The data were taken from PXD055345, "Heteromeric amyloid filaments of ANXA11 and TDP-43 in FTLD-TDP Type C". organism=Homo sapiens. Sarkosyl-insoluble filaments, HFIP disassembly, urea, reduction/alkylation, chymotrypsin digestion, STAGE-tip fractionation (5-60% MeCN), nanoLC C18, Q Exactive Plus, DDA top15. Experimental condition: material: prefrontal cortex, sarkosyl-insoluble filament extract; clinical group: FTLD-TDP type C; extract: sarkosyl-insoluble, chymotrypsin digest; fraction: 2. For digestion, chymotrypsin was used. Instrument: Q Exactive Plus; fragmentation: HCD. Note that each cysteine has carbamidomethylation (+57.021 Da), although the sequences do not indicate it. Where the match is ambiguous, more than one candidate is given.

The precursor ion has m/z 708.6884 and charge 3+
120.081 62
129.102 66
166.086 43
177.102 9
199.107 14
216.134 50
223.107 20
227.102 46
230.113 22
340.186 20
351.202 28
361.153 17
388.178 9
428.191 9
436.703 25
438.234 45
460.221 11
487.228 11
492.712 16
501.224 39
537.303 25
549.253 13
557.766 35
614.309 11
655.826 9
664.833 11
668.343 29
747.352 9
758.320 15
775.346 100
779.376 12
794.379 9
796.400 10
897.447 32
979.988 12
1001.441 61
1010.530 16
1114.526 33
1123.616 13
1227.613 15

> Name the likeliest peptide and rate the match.
1) GERFGGGNPELLTQMVSKGF [confident]

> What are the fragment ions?
775.35  b8
120.08  immonium F
1001.44  b10
216.13  SK internal
227.10  PE internal
438.23  y4
166.09  y1
501.22  b10++
557.77  b11++
1114.53  b11
897.45  y8
668.34  y6
351.20  y3
537.30  y5
436.70  b9++
230.11  TQ internal
223.11  y2
340.19  PEL internal
361.15  TQM internal
1010.53  y9
492.71  b10-NH3++
758.32  b8-NH3
1227.61  b12
199.11  PE-CO internal
1123.62  y10
549.25  b11-NH3++
979.99  b19++
779.38  y7-NH3
614.31  b12++
664.83  b13++
460.22  TQMV internal
796.40  y7
747.35  a8
794.38  b15++
428.19  b9-NH3++
655.83  b13-H2O++
388.18  b8++

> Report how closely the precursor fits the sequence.
The mass error is -1.7 ppm, as the calculated m/z is 708.6896.

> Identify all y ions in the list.
y1, y2, y3, y4, y5, y6, y7, y8, y9 and y10.

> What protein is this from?
Trifunctional enzyme subunit alpha, mitochondrial (HADHA, P40939), residues 608 to 627.